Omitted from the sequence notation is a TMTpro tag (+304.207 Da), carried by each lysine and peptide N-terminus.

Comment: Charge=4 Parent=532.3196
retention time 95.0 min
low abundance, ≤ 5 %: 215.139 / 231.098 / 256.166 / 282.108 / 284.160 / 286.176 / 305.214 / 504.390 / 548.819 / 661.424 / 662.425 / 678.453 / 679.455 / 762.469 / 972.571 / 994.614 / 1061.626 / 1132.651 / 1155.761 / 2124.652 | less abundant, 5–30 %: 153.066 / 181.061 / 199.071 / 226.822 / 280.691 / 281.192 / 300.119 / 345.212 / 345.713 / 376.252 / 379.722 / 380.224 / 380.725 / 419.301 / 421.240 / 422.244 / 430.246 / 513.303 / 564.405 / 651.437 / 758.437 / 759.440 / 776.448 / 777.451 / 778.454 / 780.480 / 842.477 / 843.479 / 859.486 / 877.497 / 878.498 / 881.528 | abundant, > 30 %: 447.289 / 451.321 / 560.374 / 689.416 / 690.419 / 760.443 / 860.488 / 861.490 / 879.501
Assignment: AALESTLAAITESLK
Certainty: firm, 99%
Other possibilities: nothing close
Modified residues: only the fixed ones
Theoretical neutral mass: 2125.2491 Da
Precursor error: +0.1 ppm
Intensity explained: 45%
Order not shown by the fragments: L7-A8
Peaks accounted for: 447.289 -> b_2+, 560.374 -> b_3+, 451.321 -> y_1+, 689.416 -> b_4+, 376.252 -> b_1+, 859.486 -> b_6-H2O+, 758.437 -> b_5-H2O+, 651.437 -> y_3+, 564.405 -> y_2+, 877.497 -> b_6+, 776.448 -> b_5+, 780.480 -> y_4+, 881.528 -> y_5+, 305.214 -> intact tag, 231.098 -> TE internal, 215.139 -> TL internal, 256.166 -> LAA internal, 286.176 -> TLA internal, 1132.651 -> b_9+, 762.469 -> y_4-H2O+, 661.424 -> a_4+, 1061.626 -> b_8+, 994.614 -> y_6+, 972.571 -> b_7-H2O+

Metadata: Digestion: trypsin. The data come from Orbitrap Fusion Lumos.